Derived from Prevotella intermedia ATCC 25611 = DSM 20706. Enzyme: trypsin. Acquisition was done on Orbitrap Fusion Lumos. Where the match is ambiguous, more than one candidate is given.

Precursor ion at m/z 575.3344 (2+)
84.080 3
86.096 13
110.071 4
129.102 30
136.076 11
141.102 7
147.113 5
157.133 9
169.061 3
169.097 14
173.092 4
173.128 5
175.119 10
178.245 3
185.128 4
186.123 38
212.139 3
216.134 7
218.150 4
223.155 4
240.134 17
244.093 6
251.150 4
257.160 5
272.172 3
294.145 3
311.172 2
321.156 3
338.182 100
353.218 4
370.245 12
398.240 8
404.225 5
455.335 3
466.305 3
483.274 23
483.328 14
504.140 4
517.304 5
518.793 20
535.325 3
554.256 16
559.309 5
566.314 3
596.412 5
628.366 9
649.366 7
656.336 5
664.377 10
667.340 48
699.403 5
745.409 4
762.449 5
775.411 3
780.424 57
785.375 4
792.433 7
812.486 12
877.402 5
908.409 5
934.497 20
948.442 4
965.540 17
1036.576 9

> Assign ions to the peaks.
175.119 -> y1; 338.182 -> y2; 554.256 -> y4; 667.340 -> y5; 780.424 -> y6; 965.540 -> y7; 483.274 -> y7^2; 1036.576 -> y8; 518.793 -> y8^2; 185.128 -> b2; 370.245 -> b3; 483.328 -> b4; 596.412 -> b5; 812.486 -> b7; 321.156 -> y2-17; 353.218 -> b3-17; 466.305 -> b4-17; 157.133 -> a2; 455.335 -> a4; 257.160 -> int(AK[+57.0215]); 86.096 -> L/I immonium; 136.076 -> Y immonium

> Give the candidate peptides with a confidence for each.
IAK[+57.0215]IITDYR (prob. 0.90)

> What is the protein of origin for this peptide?
Uncharacterized protein (CTM46_03220, A0A2D3LJ10), residues 173 to 181 (not unique: other genes encoding it, 9).